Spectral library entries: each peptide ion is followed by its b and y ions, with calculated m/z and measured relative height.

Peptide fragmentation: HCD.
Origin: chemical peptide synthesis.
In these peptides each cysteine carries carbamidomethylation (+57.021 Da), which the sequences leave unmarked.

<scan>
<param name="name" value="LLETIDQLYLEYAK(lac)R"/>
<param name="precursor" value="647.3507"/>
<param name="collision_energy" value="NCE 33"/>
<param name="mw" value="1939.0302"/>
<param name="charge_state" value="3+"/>
<mzs>175.119 223.640 227.175 305.171 356.218 375.235 426.235 446.272 457.266 570.350 609.336 685.377 738.378 742.393 813.435 851.462 926.519 1014.525 1127.609 1255.668 1370.695</mzs>
<intensities>30 2 20 2 5 12 1 34 9 4 78 6 100 3 25 87 14 56 9 3 7</intensities>
<label>"y1+" "y3++" "b2+" "y4++" "b3+" "y2+" "y6++" "y3+" "b4+" "b5+" "y4+" "b6+" "y5+" "y11++" "b7+" "y6+" "b8+" "y7+" "y8+" "y9+" "y10+"</label>
</scan>

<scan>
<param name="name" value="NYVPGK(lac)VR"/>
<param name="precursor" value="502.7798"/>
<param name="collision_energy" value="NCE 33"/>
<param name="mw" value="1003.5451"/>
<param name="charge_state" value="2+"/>
<mzs>175.119 274.187 278.114 314.692 364.227 377.182 474.303 531.325 628.378 727.446</mzs>
<intensities>13 1 19 12 1 16 1 4 100 18</intensities>
<label>"y1+" "y2+" "b2+" "y5++" "y6++" "b3+" "y3+" "y4+" "y5+" "y6+"</label>
</scan>

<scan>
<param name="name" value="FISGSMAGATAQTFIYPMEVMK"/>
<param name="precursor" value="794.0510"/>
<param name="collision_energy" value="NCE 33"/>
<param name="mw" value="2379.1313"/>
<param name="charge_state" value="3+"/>
<mzs>147.113 261.160 278.153 367.682 377.222 506.264 623.286 694.323 734.358 822.381 897.421 1010.505 1157.573 1258.621</mzs>
<intensities>36 40 9 10 11 9 8 9 100 9 68 35 24 21</intensities>
<label>"y1+" "b2+" "y2+" "y6++" "y3+" "y4+" "b6+" "b7+" "y6+" "b9+" "y7+" "y8+" "y9+" "y10+"</label>
</scan>

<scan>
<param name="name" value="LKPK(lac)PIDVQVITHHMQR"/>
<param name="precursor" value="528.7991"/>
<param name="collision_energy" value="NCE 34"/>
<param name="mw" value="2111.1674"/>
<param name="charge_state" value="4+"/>
<mzs>175.119 242.186 270.181 286.142 303.178 308.161 318.708 339.239 354.672 405.195 416.893 432.763 434.218 461.737 482.297 511.272 525.280 539.355 571.277 575.301 624.337 624.835 636.408 667.035 682.349 708.336 738.891 749.492 787.417 809.384 864.519 887.475 922.468 963.587 1021.536 1091.646 1149.595 1363.690</mzs>
<intensities>35 28 69 16 15 3 8 5 44 49 2 11 43 54 3 66 3 28 100 28 29 22 7 4 34 55 6 5 41 98 58 3 69 13 31 5 14 3</intensities>
<label>"y1+" "b2+" "b4++" "y4++" "y2+" "y7+++" "b5++" "b3+" "y5++" "y6++" "y10+++" "b7++" "y3+" "y7++" "b8++" "y8++" "y13+++" "b4+" "y4+" "y9++" "y15+++" "y10++" "b5+" "y16+++" "y11++" "y5+" "y12++" "b6+" "y13++" "y6+" "b7+" "y14++" "y7+" "b8+" "y8+" "b9+" "y9+" "y11+"</label>
</scan>

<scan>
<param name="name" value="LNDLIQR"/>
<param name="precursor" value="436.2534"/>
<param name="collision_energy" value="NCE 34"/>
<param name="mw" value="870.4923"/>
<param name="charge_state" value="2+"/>
<mzs>175.119 228.134 303.178 343.161 416.262 529.346 644.373 758.416</mzs>
<intensities>100 17 25 20 43 38 43 48</intensities>
<label>"y1+" "b2+" "y2+" "b3+" "y3+" "y4+" "y5+" "y6+"</label>
</scan>

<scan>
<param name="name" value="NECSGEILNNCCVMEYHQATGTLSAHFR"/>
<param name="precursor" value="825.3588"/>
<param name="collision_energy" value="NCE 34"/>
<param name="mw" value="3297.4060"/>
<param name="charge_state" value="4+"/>
<mzs>175.119 230.127 244.093 244.138 322.187 365.703 404.123 459.246 495.262 530.283 617.315 663.339 677.220 730.399 744.871 790.304 809.392 874.912 888.469 903.388 924.446 989.516 1004.462 1060.553 1084.477 1141.499 1188.612 1198.520 1255.062 1325.671 1488.734 1748.817</mzs>
<intensities>59 11 100 15 13 13 35 15 7 25 57 44 30 23 22 32 26 72 80 9 41 50 43 75 40 22 75 40 15 39 19 10</intensities>
<label>"y1+" "y3++" "b2+" "y6+++" "y2+" "y6++" "b3+" "y3+" "y9++" "y4+" "y5+" "y12++" "b6+" "y6+" "y13++" "b7+" "y14++" "y15++" "y8+" "b8+" "y16++" "y9+" "y17++" "y10+" "y18++" "y19++" "y11+" "y20++" "y21++" "y12+" "y13+" "y15+"</label>
</scan>

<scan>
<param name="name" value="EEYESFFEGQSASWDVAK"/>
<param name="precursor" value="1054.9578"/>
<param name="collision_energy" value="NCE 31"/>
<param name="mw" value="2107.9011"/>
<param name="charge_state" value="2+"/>
<mzs>147.113 218.150 259.092 317.218 422.156 432.245 551.198 589.278 618.325 638.230 705.357 776.394 785.299 863.426 932.367 991.484 1048.506 1061.410 1177.548 1324.617 1333.522 1471.685 1558.717 1687.760</mzs>
<intensities>43 51 100 24 41 32 28 7 36 18 55 31 20 84 1 16 87 10 99 70 2 36 26 2</intensities>
<label>"y1+" "y2+" "b2+" "y3+" "b3+" "y4+" "b4+" "y11++" "y5+" "b5+" "y6+" "y7+" "b6+" "y8+" "b7+" "y9+" "y10+" "b8+" "y11+" "y12+" "b11+" "y13+" "y14+" "y15+"</label>
</scan>

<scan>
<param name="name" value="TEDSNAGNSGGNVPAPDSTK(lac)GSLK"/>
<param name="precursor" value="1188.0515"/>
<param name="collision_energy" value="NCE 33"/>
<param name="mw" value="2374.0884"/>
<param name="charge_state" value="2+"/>
<mzs>404.250 604.366 618.237 792.446 1004.526 1075.563 1172.616 1271.684</mzs>
<intensities>12 14 7 12 56 6 100 15</intensities>
<label>"y4+" "y5+" "b6+" "y7+" "y9+" "y10+" "y11+" "y12+"</label>
</scan>

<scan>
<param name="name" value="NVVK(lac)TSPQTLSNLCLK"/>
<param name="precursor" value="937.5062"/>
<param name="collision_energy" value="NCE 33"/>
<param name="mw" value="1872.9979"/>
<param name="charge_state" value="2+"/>
<mzs>147.113 214.119 313.187 513.303 1027.542</mzs>
<intensities>32 100 53 13 13</intensities>
<label>"y1+" "b2+" "b3+" "b4+" "b9+"</label>
</scan>

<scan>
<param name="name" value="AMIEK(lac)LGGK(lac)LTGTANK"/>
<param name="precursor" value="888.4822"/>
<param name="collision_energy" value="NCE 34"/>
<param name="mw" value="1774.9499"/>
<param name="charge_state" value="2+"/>
<mzs>147.113 203.085 261.156 316.169 332.193 433.241 445.212 481.269 490.262 591.310 645.328 704.394 758.408 758.412 872.455 904.510 961.531 1018.553 1131.637 1331.753 1460.796 1573.880</mzs>
<intensities>8 32 13 16 11 7 11 2 25 35 15 22 6 6 3 6 18 100 53 21 11 3</intensities>
<label>"y1+" "b2+" "y2+" "b3+" "y3+" "y4+" "b4+" "y9++" "y5+" "y6+" "b5+" "y7+" "b14++" "b6+" "b8+" "y8+" "y9+" "y10+" "y11+" "y12+" "y13+" "y14+"</label>
</scan>